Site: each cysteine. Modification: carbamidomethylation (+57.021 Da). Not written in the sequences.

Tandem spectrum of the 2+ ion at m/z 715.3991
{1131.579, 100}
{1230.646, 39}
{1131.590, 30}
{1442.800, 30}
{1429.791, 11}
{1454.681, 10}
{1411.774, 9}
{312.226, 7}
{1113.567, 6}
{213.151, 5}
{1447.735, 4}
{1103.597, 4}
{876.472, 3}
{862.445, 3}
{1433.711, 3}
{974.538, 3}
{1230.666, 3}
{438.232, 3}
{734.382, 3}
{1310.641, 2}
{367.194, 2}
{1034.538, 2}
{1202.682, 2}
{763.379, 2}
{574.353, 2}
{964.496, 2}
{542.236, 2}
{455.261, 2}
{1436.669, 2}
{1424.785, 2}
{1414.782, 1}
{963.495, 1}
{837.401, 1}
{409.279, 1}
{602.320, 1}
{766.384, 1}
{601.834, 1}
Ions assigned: 367.194 (b4-NH3) | 438.232 (b5-NH3) | 455.261 (b5) | 601.834 (y12++) | 763.379 (y7) | 876.472 (y8) | 1103.597 (y11) | 1202.682 (y12) | 1429.791 (precursor)
Proposed peptide: QVVGAVIDEGLTTK
Match probability: 0.90
Next best: n/a
Elemental formula: C62H108N16O22
Calculated monoisotopic mass: 1428.7824 Da
Precursor mass error: +0.9 ppm
Bonds covered: 5 of 13
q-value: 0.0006
Measured neutral mass: 1428.784 Da
Residues the ladder does not order: Q1-V2, G4-A5, D8-K14

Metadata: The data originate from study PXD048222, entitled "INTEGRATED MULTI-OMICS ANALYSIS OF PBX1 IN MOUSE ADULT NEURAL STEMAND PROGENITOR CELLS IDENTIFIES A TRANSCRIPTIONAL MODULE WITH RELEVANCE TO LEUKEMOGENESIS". The sample originates from Mus musculus. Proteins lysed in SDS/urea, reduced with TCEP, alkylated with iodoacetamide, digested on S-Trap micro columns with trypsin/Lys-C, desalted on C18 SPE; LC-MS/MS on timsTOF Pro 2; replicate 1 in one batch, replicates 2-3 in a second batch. Digestion: trypsin. Instrument: timsTOF Pro 2. Charge deconvolution was applied to those fragments whose charge was readable.